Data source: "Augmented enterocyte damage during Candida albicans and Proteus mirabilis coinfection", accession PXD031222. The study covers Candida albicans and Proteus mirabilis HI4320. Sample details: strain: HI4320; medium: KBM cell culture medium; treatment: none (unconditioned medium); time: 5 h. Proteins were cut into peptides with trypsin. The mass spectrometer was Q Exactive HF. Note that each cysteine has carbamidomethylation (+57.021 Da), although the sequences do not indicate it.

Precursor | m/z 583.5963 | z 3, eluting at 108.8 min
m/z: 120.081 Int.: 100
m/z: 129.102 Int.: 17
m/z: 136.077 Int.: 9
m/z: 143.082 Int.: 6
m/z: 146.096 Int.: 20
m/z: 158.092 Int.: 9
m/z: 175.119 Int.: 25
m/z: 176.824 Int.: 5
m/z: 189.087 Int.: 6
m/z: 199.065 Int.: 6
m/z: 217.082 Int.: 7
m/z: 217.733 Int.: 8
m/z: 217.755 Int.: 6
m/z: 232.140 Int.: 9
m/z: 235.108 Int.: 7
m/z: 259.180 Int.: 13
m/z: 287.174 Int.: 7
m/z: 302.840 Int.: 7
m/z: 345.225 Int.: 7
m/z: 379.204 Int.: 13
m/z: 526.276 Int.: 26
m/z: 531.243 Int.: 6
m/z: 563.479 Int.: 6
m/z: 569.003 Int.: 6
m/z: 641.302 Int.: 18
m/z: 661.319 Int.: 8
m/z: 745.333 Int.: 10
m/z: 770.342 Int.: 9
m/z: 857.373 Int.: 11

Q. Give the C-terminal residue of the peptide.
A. Arginine, i.e. R.

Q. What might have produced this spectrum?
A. TDKGEVDFSEDFFGR
Match confidence: high, 99%
Competing matches: none found

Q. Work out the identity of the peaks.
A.
120.081: immonium F
158.092: y1-NH3
175.119: y1
189.087: a2
217.082: b2
232.140: y2
235.108: int(FS)
379.204: y3
526.276: y4
531.243: b5
641.302: y5
745.333: b7
770.342: y6
857.373: y7